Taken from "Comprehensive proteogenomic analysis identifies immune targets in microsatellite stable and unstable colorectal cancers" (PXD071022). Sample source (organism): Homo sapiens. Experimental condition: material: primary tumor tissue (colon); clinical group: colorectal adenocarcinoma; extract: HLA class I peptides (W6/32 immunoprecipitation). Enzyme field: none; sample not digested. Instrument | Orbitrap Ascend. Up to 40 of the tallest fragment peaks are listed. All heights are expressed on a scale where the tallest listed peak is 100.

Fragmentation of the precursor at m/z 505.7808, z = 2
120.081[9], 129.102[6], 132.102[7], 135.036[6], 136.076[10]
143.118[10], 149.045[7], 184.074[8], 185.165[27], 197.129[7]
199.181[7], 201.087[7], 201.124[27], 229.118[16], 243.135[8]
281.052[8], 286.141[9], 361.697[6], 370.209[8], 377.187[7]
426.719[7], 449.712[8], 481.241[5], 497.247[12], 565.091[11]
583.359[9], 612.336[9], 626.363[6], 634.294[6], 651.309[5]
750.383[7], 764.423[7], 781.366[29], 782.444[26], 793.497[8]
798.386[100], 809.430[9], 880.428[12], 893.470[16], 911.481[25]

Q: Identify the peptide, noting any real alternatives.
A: VEGILEHTL
Confidence in the match: 99%

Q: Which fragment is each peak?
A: y1 at 132.10, a2 at 201.12, b2 at 229.12, b3 at 286.14, y3 at 370.21, y4-H2O at 481.24, y5 at 612.34, y7 at 782.44, y8-H2O at 893.47, y8 at 911.48